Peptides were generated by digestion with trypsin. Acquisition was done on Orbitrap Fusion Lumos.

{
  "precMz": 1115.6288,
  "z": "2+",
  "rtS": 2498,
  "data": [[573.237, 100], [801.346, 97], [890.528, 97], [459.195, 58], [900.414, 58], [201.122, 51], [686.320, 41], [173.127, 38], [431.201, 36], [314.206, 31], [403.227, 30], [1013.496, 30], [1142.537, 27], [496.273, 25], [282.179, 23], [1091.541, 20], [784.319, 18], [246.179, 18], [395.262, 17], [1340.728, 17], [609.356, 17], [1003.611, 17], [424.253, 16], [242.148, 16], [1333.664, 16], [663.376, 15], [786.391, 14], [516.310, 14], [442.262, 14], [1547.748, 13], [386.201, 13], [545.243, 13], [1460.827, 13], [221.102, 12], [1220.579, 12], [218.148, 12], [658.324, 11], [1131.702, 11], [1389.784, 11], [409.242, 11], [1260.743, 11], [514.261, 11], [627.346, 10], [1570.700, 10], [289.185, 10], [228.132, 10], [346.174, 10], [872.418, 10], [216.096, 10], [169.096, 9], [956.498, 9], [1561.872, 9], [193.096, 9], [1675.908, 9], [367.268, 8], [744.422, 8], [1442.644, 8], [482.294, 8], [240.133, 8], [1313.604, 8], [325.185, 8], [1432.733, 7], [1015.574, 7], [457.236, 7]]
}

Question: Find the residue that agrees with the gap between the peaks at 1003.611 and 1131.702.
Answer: The gap is 128.091, which matches lysine (K), residue mass 128.095.

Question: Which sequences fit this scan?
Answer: TVLAGLNTAEEKIPAILSYVK
Match confidence: 99%

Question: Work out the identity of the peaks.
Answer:
mz,ion
173.13,a(2)
201.12,b(2)
242.15,internal LAG
246.18,y(2)
282.18,internal IPA
314.21,b(3)
386.20,internal GLNT
395.26,internal IPAI
409.24,y(3)
424.25,b(5)-H2O
442.26,b(5)
482.29,internal PAILS
496.27,y(4)
609.36,y(5)
890.53,y(8)
1003.61,y(9)
1015.57,y(19)²⁺
1131.70,y(10)
1260.74,y(11)
1340.73,b(13)
1389.78,y(12)
1460.83,y(13)
1561.87,y(14)
1675.91,y(15)